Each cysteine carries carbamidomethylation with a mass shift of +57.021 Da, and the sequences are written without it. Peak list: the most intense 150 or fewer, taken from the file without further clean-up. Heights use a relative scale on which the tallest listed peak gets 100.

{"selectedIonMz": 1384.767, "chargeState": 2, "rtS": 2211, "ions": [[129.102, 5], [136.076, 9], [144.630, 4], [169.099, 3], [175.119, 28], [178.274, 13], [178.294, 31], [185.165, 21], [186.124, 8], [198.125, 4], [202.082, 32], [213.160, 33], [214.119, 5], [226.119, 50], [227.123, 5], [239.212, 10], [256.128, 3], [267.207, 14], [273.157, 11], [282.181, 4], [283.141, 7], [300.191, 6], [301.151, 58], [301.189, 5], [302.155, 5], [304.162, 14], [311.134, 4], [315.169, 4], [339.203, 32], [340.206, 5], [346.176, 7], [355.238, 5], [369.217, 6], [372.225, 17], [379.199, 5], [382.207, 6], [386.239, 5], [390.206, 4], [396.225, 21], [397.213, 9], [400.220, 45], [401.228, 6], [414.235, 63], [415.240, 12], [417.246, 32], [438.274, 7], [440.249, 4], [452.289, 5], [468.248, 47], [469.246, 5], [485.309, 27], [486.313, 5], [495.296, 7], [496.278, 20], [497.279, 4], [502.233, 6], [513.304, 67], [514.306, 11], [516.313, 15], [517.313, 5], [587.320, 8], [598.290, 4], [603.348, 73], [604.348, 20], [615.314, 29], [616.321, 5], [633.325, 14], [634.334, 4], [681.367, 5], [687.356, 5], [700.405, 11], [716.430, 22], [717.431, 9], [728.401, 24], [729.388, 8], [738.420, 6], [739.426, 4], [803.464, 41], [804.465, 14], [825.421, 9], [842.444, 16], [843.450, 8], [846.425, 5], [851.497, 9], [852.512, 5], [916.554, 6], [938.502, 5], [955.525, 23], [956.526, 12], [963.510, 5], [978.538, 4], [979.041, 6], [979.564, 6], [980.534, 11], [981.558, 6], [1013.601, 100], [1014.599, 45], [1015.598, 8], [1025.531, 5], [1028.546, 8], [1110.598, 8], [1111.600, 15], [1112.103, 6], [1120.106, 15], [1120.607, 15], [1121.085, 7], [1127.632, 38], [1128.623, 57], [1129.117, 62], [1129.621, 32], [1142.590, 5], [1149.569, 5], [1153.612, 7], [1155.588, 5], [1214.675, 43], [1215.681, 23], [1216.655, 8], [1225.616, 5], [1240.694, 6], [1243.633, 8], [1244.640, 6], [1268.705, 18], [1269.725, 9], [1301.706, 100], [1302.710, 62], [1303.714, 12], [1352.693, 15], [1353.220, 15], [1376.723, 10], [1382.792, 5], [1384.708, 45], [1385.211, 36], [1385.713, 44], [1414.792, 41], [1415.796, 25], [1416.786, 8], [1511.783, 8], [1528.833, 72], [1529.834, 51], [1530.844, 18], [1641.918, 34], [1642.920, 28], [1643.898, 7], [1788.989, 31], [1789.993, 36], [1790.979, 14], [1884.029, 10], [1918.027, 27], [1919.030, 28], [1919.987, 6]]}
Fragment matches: y1 = 175.119 | a2 = 185.165 | int(NV-CO) = 186.124 | int(PQ-CO) = 198.125 | int(SN) = 202.082 | b2 = 213.160 | int(NV) = 214.119 | int(PQ) = 226.119 | int(PQ) iso1 = 227.123 | b3-H2O = 282.181 | int(VSN-H2O) = 283.141 | b3 = 300.191 | int(VSN) = 301.151 | int(VSN) iso1 = 302.155 | y2 = 304.162 | int(NLS) = 315.169 | int(PQL) = 339.203 | int(PQL) iso1 = 340.206 | a4 = 386.239 | b4-H2O = 396.225 | b4-NH3 = 397.213 | y3-NH3 = 400.220 | b4 = 414.235 | b4 iso1 = 415.240 | y3 = 417.246 | int(VPQL) = 438.274 | int(PQLE) = 468.248 | a5 = 485.309 | a5 iso1 = 486.313 | b5-H2O = 495.296 | b5-NH3 = 496.278 | b5-NH3 iso1 = 497.279 | b5 = 513.304 | b5 iso1 = 514.306 | y4 = 516.313 | y4 iso1 = 517.313 | y5 = 603.348 | y5 iso1 = 604.348 | int(PQLEF) = 615.314 | int(PQLEF) iso1 = 616.321 | y6 = 716.430 | y6 iso1 = 717.431 | int(PQLEFL) = 728.401 | b7 = 738.420 | b7 iso1 = 739.426 | y7 = 803.464 | y7 iso1 = 804.465 | b8 = 851.497 | y8 = 916.554 | b9-NH3 = 963.510 | b9 = 980.534 | y9 = 1013.601 | y9 iso1 = 1014.599 | y9 iso2 = 1015.598 | y20-NH3++ = 1120.106 | y20-NH3++ iso1 = 1120.607 | y10 = 1127.632 | y20++ = 1128.623 | y20++ iso1 = 1129.117 | y20++ iso2 = 1129.621 | y11 = 1214.675 | y11 iso1 = 1215.681 | b11 = 1240.694 | y12 = 1301.706 | y12 iso1 = 1302.710 | y12 iso2 = 1303.714 | y13 = 1414.792 | y13 iso1 = 1415.796 | y14 = 1528.833 | y14 iso1 = 1529.834 | y14 iso2 = 1530.844 | y15 = 1641.918 | y15 iso1 = 1642.920 | y16 = 1788.989 | y16 iso1 = 1789.993 | y17 = 1918.027 | y17 iso1 = 1919.030
Top hit: IVSNVPQLEFLNLSSNPLSLSVLER
Confidence: high, 99%
Bonds covered: 22 of 24; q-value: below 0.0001; Source protein: Tubulin-specific chaperone cofactor E-like protein (Tbcel, Q8C5W3); Location: 95-119; Organism: Mus musculus; Measured neutral mass: 2767.519 Da; Residues whose order the peaks leave open: I1-V2, P6-Q7

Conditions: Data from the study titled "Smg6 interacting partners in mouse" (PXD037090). Derived from Mus musculus. Conditions of this sample: material: chromatoid body from testis; genotype: Smg6 germ-cell conditional knockout (Ngn3-Cre); extract: DDX4 immunoprecipitation (chromatoid body isolation). Protease for the digest: trypsin. Spectra from LTQ Orbitrap Elite, fragmentation method HCD.